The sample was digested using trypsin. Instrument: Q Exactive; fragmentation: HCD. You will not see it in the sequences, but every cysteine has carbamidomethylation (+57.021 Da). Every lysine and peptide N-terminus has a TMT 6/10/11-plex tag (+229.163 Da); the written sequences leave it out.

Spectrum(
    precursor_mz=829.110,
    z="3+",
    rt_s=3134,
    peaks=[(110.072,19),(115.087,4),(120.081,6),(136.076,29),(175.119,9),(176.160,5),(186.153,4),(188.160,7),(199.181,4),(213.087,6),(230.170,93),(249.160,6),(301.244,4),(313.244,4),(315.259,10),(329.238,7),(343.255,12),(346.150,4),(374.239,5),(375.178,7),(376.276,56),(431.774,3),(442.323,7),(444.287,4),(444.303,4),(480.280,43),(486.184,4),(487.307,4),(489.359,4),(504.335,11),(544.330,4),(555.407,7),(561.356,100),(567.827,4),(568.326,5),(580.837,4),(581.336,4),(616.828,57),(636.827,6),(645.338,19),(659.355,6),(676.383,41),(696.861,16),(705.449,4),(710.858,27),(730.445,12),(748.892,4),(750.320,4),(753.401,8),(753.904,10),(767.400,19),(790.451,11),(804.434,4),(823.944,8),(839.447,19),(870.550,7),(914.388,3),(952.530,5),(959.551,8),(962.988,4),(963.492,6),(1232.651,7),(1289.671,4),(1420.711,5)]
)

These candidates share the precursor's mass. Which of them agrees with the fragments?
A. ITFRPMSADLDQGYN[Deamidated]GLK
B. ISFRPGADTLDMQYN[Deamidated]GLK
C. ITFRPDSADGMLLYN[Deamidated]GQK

The peptide is ITFRPDSADGMLLYN[Deamidated]GQK (C).

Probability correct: 99%
Matched peaks: 561.356 (y(3)), 230.170 (tag ion), 616.828 (b(9)^2), 376.276 (y(1)), 480.280 (b(6)^2), 676.383 (y(4)), 136.076 (immonium Y), 710.858 (b(11)^2), 839.447 (y(5)), 645.338 (b(10)^2), 767.400 (b(12)^2), 730.445 (b(4)-NH3), 343.255 (b(1)), 504.335 (y(2)), 315.259 (a(1)), 823.944 (b(13)^2), 959.551 (b(6)), 1232.651 (b(9)), 213.087 (PD internal), 120.081 (immonium F), 659.355 (y(4)-NH3), 963.492 (b(15)^2 isotope), 636.827 (b(10)-NH3^2), 952.530 (y(6)), 374.239 (b(4)^2), 1420.711 (b(11)), 544.330 (y(3)-NH3), 962.988 (b(15)^2), 487.307 (y(2)-NH3), 486.184 (PDSAD internal), 444.303 (b(2)), 1289.671 (b(10))